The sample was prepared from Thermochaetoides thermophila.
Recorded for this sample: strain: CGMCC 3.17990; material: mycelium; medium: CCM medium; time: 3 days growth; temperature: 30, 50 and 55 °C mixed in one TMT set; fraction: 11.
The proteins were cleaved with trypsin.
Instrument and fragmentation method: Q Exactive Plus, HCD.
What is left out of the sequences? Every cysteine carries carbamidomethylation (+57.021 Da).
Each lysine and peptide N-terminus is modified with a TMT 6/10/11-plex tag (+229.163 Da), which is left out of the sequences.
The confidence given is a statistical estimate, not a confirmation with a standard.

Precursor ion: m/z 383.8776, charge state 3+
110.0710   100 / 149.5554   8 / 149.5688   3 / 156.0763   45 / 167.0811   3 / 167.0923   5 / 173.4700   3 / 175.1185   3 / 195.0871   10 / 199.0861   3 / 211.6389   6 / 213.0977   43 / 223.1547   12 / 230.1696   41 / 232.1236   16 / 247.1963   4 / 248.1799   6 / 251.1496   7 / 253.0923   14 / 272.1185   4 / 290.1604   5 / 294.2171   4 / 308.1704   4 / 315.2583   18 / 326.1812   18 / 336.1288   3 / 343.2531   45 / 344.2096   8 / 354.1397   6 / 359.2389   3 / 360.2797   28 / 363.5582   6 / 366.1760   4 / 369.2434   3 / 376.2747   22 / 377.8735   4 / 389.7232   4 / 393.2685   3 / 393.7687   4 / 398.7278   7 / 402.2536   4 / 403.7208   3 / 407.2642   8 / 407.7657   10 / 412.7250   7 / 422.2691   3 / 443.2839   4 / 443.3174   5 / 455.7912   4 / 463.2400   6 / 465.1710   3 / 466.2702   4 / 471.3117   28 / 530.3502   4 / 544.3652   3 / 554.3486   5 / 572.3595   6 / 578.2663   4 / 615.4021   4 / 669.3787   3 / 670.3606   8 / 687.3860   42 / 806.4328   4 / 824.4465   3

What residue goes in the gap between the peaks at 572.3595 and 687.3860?
They sit 115.0265 apart, and that matches aspartate (D) (residue mass 115.0269).

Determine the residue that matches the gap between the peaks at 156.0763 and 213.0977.
Here the gap is 57.0214, a match for glycine (G) with its residue mass of 57.0215.

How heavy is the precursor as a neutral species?
Take the m/z, subtract 1.00728, multiply what remains by 3, and you get 1148.611 Da.

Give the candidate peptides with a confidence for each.
LQTDHIGH
Reliability: almost certain, 99%
Runners-up: n/a

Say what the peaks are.
immonium H (110.0710) | y1 (156.0763) | y2-H2O (195.0871) | y2 (213.0977) | internal-HI-CO (223.1547) | intact tag (230.1696) | y4++ (232.1236) | internal-HI (251.1496) | internal-DH (253.0923) | y3-H2O (308.1704) | a1 (315.2583) | y3 (326.1812) | internal-TDH-H2O (336.1288) | b1 (343.2531) | internal-TDH (354.1397) | internal-DHI (366.1760) | p-H2O+++ (377.8735) | b5-H2O++ (403.7208) | b5++ (412.7250) | a2 (443.3174) | y4 (463.2400) | b2 (471.3117) | a3 (544.3652) | b3-H2O (554.3486) | b3 (572.3595) | y5 (578.2663) | b4-H2O (669.3787) | b4-NH3 (670.3606) | b4 (687.3860) | b5-H2O (806.4328) | b5 (824.4465)

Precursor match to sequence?
The mass error is -2.7 ppm, as the calculated m/z is 383.8786.